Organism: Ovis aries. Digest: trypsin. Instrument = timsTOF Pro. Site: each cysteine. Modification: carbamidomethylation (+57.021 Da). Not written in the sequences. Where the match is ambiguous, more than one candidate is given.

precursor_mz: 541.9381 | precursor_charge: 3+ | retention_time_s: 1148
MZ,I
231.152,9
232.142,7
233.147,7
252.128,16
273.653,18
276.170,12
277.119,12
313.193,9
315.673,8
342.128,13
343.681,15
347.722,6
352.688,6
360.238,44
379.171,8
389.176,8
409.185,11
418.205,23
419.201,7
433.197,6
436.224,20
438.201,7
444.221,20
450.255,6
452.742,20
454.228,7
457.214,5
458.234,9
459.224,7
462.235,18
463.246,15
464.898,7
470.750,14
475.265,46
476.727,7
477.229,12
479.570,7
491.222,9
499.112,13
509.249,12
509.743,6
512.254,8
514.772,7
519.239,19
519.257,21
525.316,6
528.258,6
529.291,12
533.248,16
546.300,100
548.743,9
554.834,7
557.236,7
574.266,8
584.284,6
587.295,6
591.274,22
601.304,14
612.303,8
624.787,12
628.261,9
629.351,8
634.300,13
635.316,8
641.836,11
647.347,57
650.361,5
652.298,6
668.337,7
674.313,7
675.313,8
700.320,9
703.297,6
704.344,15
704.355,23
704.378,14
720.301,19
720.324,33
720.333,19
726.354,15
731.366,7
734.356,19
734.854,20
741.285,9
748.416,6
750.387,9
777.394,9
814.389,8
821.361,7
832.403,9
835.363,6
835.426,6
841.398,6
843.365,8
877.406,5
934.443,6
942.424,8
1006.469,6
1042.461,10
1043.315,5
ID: (+43.01)-LGEKFEETTADGRK (40%)
Assignments: 546.300: y5+, 647.347: y6+, 475.265: y4+, 360.238: y3+, 734.854: y13++ isotope, 734.356: y13++, 273.653: y5++, 462.235: int GEKF, 601.304: b5-NH3+, 458.234: y4-NH3+, 454.228: b4-NH3+, 731.366: y7-NH3+, 652.298: b12-H2O++, 1006.469: y9+